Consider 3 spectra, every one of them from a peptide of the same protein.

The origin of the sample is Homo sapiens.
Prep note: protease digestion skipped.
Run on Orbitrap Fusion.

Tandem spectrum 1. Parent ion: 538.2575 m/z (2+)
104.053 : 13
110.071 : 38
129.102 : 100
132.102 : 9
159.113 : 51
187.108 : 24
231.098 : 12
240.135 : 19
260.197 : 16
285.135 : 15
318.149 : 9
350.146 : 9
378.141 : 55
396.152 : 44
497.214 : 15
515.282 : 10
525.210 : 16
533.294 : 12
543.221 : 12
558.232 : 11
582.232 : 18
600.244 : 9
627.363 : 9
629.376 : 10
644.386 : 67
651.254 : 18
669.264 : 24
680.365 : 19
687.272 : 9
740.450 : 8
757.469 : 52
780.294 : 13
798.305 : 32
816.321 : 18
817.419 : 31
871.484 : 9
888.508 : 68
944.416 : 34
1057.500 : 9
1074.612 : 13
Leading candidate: EEHFGSEKI
Confidence: secure
Competing matches: none close
Identified fragments:
104.053 : 13 [n/a]
110.071 : 38 [imm. H]
129.102 : 100 [n/a]
132.102 : 9 [y1]
159.113 : 51 [n/a]
187.108 : 24 [n/a]
231.098 : 12 [a2]
240.135 : 19 [n/a]
260.197 : 16 [y2]
285.135 : 15 [int HF]
318.149 : 9 [n/a]
350.146 : 9 [n/a]
378.141 : 55 [b3-H2O]
396.152 : 44 [b3]
497.214 : 15 [n/a]
515.282 : 10 [y5-H2O]
525.210 : 16 [b4-H2O]
533.294 : 12 [y5]
543.221 : 12 [b4]
558.232 : 11 [n/a]
582.232 : 18 [b5-H2O]
600.244 : 9 [b5]
627.363 : 9 [n/a]
629.376 : 10 [n/a]
644.386 : 67 [n/a]
651.254 : 18 [n/a]
669.264 : 24 [b6-H2O]
680.365 : 19 [y6]
687.272 : 9 [b6]
740.450 : 8 [n/a]
757.469 : 52 [n/a]
780.294 : 13 [n/a]
798.305 : 32 [b7-H2O]
816.321 : 18 [b7]
817.419 : 31 [y7]
871.484 : 9 [n/a]
888.508 : 68 [n/a]
944.416 : 34 [b8]
1057.500 : 9 [n/a]
1074.612 : 13 [n/a]
Probably mixed in: SVMLGGRNIK (2+, m/z 537.81): 187.108 [b2], 318.149 [b3], 644.386 [y6], 757.469 [y7], 888.508 [y8]

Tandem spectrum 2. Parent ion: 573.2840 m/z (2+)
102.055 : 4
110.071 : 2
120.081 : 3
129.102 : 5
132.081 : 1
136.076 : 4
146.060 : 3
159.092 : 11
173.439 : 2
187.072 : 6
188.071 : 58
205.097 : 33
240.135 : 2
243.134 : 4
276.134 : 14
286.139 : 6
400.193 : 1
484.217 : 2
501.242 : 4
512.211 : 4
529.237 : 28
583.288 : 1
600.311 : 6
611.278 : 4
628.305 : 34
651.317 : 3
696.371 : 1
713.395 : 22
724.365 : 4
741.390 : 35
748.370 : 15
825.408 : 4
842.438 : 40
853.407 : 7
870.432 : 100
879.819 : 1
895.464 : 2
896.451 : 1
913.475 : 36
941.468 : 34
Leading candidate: RENEVLEAW
Confidence: secure
Competing matches: none close
Identified fragments:
102.055 : 4 [imm. E]
110.071 : 2 [n/a]
120.081 : 3 [n/a]
129.102 : 5 [n/a]
132.081 : 1 [n/a]
136.076 : 4 [n/a]
146.060 : 3 [n/a]
159.092 : 11 [imm. W]
173.439 : 2 [n/a]
187.072 : 6 [n/a]
188.071 : 58 [n/a]
205.097 : 33 [y1]
240.135 : 2 [n/a]
243.134 : 4 [int LE]
276.134 : 14 [y2]
286.139 : 6 [n/a]
400.193 : 1 [b3]
484.217 : 2 [n/a]
501.242 : 4 [a4]
512.211 : 4 [b4-NH3]
529.237 : 28 [b4]
583.288 : 1 [n/a]
600.311 : 6 [a5]
611.278 : 4 [b5-NH3]
628.305 : 34 [b5]
651.317 : 3 [n/a]
696.371 : 1 [n/a]
713.395 : 22 [a6]
724.365 : 4 [b6-NH3]
741.390 : 35 [b6]
748.370 : 15 [n/a]
825.408 : 4 [n/a]
842.438 : 40 [a7]
853.407 : 7 [b7-NH3]
870.432 : 100 [b7]
879.819 : 1 [n/a]
895.464 : 2 [n/a]
896.451 : 1 [n/a]
913.475 : 36 [a8]
941.468 : 34 [b8]

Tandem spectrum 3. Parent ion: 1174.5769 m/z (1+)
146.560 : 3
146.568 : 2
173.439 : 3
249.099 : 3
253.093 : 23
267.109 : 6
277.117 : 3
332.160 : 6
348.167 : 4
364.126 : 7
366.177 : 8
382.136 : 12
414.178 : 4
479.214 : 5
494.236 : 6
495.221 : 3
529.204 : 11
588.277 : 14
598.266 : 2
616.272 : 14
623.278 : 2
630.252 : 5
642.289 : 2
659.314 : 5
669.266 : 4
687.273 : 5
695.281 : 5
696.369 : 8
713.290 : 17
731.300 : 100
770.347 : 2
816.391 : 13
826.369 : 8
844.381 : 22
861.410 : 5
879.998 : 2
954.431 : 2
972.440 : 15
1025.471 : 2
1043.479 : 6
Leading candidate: TTFEHDIQAL
Confidence: secure
Competing matches: none close
Identified fragments:
146.560 : 3 [n/a]
146.568 : 2 [n/a]
173.439 : 3 [n/a]
249.099 : 3 [int EH-H2O]
253.093 : 23 [int HD]
267.109 : 6 [int EH]
277.117 : 3 [int FE]
332.160 : 6 [n/a]
348.167 : 4 [n/a]
364.126 : 7 [int EHD-H2O]
366.177 : 8 [int HDI]
382.136 : 12 [int EHD]
414.178 : 4 [int FEH]
479.214 : 5 [b4]
494.236 : 6 [int HDIQ]
495.221 : 3 [int EHDI]
529.204 : 11 [int FEHD]
588.277 : 14 [a5]
598.266 : 2 [b5-H2O]
616.272 : 14 [b5]
623.278 : 2 [n/a]
630.252 : 5 [n/a]
642.289 : 2 [n/a]
659.314 : 5 [n/a]
669.266 : 4 [n/a]
687.273 : 5 [n/a]
695.281 : 5 [n/a]
696.369 : 8 [y6]
713.290 : 17 [b6-H2O]
731.300 : 100 [b6]
770.347 : 2 [n/a]
816.391 : 13 [a7]
826.369 : 8 [b7-H2O]
844.381 : 22 [b7]
861.410 : 5 [n/a]
879.998 : 2 [n/a]
954.431 : 2 [b8-H2O]
972.440 : 15 [b8]
1025.471 : 2 [b9-H2O]
1043.479 : 6 [b9]

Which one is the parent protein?
Spectrin beta chain, non-erythrocytic 1 (SPTBN1, Q01082).